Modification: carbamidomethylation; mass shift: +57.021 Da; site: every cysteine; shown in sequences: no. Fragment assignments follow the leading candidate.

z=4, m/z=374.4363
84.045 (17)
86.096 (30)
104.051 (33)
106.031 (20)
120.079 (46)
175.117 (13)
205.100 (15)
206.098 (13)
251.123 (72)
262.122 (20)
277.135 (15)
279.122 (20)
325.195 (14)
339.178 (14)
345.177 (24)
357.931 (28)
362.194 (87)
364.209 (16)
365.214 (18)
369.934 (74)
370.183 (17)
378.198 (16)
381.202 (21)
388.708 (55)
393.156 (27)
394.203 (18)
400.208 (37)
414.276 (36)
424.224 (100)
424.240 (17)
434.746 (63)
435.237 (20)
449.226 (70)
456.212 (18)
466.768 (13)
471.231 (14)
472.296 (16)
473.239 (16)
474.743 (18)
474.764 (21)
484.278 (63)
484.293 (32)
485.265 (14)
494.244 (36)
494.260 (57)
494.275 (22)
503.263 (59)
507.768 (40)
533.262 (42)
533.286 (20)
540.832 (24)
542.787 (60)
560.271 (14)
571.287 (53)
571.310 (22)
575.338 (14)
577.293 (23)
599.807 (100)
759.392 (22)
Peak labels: 175.117 y1 | 533.262 y5 | 388.708 y7(2+) | 424.224 y8(2+) | 474.743 y9(2+) | 503.263 y10(2+) | 279.122 b2 | 393.156 b4 | 494.244 y10-H2O(2+) | 542.787 y11-H2O(2+) | 571.287 y12-H2O(2+) | 599.807 y13-H2O(2+) | 251.123 a2 | 369.934 prec-H2O(4+) | 370.183 prec-NH3(4+) | 104.051 M immonium | 120.079 F immonium
Putative peptide: MFGGPGTASRPSSSR
Assignment confidence: 99%
Could also be: none
Modified residues: none; Share of listed intensity explained: 43%; Bonds covered: 8 of 14; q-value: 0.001; Source protein: Vimentin (VIM, P08670); Location: 14-28; Species: Homo sapiens; Measured neutral mass: 1493.716 Da; Stretches of unproven order: M1-F2, S9-R10, P11-S14

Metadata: Sample from Homo sapiens. Protein digestion was performed with trypsin. The instrument was TripleTOF 5600.